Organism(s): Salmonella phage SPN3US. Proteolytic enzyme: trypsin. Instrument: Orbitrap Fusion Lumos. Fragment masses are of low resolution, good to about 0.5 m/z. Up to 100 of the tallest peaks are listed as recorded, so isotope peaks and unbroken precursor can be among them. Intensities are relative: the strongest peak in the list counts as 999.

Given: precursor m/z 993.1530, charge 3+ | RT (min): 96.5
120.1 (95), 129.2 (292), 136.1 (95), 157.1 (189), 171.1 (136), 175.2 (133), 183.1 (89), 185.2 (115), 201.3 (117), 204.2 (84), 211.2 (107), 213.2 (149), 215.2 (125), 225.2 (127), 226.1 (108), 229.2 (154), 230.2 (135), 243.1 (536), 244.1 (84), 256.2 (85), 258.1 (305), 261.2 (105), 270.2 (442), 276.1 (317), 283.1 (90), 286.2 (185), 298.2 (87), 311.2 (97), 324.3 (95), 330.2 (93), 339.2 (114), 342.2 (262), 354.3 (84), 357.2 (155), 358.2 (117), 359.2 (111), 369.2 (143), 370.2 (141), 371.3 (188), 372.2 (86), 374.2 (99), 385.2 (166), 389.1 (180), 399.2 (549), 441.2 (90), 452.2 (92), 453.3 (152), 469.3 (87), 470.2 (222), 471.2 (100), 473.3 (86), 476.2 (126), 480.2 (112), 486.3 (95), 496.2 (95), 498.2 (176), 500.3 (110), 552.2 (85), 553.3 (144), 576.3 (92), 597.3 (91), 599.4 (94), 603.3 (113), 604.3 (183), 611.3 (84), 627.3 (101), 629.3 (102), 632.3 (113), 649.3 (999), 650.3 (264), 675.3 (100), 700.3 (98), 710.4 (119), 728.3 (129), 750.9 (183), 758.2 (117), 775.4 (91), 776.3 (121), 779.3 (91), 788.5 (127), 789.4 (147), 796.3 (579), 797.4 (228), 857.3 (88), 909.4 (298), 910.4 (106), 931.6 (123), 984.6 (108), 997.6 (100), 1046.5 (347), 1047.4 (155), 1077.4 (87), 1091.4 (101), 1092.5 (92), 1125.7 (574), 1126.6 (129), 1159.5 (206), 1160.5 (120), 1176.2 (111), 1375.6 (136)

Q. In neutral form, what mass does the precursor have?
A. 2976.437 Da. Working: subtract the proton mass 1.00728 from the m/z, then multiply by 3.

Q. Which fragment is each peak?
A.
imm(F)	120.1
b2	157.1
y1	175.2
y2-H2O	258.1
b3	270.2
y2	276.1
b4	399.2
b5-H2O	480.2
b5	498.2
y4	552.2
b6	627.3
y5-NH3	632.3
y5	649.3
y5 M+1	650.3
b7	728.3
y13++	788.5
y6	796.3
y6 M+1	797.4
y7	909.4
y7 M+1	910.4
y16++	931.6
y8	1046.5
y8 M+1	1047.4
y19++	1125.7
y9	1159.5
y9 M+1	1160.5
y20++	1176.2
y11	1375.6

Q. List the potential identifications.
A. GVLEVETPC[Carbamidomethyl]MSQATVTDIHLFPFETR (near certain)

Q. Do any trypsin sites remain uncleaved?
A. There are none.

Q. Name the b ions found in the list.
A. b2, b3, b4, b5, b6 and b7.